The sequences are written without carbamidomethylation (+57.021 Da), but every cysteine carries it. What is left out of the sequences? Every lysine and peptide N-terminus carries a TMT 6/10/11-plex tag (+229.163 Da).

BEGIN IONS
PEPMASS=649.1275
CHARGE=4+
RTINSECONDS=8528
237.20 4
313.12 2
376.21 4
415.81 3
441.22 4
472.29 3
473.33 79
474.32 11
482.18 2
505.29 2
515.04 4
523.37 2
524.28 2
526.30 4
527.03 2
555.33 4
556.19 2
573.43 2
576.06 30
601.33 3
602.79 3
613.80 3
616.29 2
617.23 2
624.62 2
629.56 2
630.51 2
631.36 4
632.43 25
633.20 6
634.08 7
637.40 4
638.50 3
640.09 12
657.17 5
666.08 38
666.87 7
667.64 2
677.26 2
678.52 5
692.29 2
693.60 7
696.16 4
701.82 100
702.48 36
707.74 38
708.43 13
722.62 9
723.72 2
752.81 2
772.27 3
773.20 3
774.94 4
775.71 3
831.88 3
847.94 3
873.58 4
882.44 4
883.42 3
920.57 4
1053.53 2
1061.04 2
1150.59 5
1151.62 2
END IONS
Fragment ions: [(376.21, "y1 +K"), (473.33, "y2 +P"), (666.08, "y8(2+)"), (722.62, "y9(2+) +L"), (772.27, "y10(2+) +V"), (920.57, "b6"), (1150.59, "b8 +MV"), (576.06, "b8(2+)"), (632.43, "b9(2+) +L"), (774.94, "b12(2+) +GDI"), (882.44, "b14(2+) +NT"), (1061.04, "b15(2+) +K"), (474.32, "y2 M+1"), (1151.62, "b8 M+1")]
Sequence: IDFSDIMVLGDINTKPK
Est. probability: 99%
Modified residues: only the fixed ones
Theoretical neutral mass: 2592.4805 Da
Intensity explained: 39%
Backbone bonds with an ion: 8 of 16
Source protein: Solute carrier family 12 member 2 (SLC12A2, P55011)
Position in protein: 1081-1097
Taxon: Homo sapiens

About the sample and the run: The biological material was derived from Homo sapiens. The peptides result from digestion with trypsin. The mass spectrometer used was Orbitrap Fusion, with CID as the fragmentation method. The fragment scans are low resolution (about ±0.5 m/z).